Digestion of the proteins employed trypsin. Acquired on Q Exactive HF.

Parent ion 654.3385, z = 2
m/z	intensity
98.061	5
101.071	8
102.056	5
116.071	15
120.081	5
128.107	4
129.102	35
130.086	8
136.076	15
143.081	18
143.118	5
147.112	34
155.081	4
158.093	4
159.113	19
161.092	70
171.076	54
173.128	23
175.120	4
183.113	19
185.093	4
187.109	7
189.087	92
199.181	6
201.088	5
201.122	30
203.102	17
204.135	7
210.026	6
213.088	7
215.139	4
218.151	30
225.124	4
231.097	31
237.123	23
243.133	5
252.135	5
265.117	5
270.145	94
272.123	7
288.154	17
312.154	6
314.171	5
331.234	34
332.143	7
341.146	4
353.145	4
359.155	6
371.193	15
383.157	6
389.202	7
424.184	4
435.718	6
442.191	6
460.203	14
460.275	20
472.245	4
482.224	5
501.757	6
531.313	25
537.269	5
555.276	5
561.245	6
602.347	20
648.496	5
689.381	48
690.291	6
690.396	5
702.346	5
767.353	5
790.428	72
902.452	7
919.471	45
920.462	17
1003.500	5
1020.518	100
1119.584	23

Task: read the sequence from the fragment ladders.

Precursor at m/z 654.3385 and 2+, hence neutral mass 1306.662 Da.

Beginning at water plus a proton (19.018), read the y ions from the C-terminus:
y1 147.112: +128.094 = K
y2 218.151: +71.039 = A
y3 331.234: +113.083 = L/I
y4 460.275: +129.041 = E
y5 531.313: +71.038 = A
y6 602.347: +71.034 = A
y7 689.381: +87.034 = S
y8 790.428: +101.047 = T
y9 919.471: +129.043 = E
y10 1020.518: +101.047 = T
y11 1119.584: +99.066 = V
Whole peptide (MH+) minus the last y ion: 188.09 = possibly S + T (order not shown)

b ladder from the N-terminus, baseline proton = 1.007:
b2 189.087: +188.080 = possibly G + M, or S + T (order not shown)
b3 288.154: +99.067 = V
b4 389.202: +101.048 = T

What the steps support is <188.080>VTETSAAELAK; they leave the rest open. L is written for L/I.

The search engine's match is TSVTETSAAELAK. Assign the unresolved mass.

Gap 188.080 -> TS (188.080)
Peptide mass: 1306.662 Da (calculated).

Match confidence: 0.99
Explained peaks: imm. E = 102.056, y1-H2O = 129.102, y1-NH3 = 130.086, int(AA) = 143.081, y1 = 147.112, int(SV-CO) = 159.113, a2 = 161.092, b2-H2O = 171.076, int(SV) = 187.109, b2 = 189.087, int(AE) = 201.088, y2-NH3 = 201.122, int(TE-CO) = 203.102, int(TE-H2O) = 213.088, int(EL-CO) = 215.139, y2 = 218.151, int(EL-H2O) = 225.124, int(TE) = 231.097, int(EL) = 243.133, b3-H2O = 270.145, int(AAE) = 272.123, b3 = 288.154, int(AEL) = 314.171, y3 = 331.234, int(TET) = 332.143, int(SAAE) = 359.155, b4-H2O = 371.193, b4 = 389.202, y4 = 460.275, y10-H2O^2+ = 501.757, y5 = 531.313, y6 = 602.347, y7 = 689.381, y8 = 790.428, y9-NH3 = 902.452, y9 = 919.471, y10-NH3 = 1003.500, y10 = 1020.518, y11 = 1119.584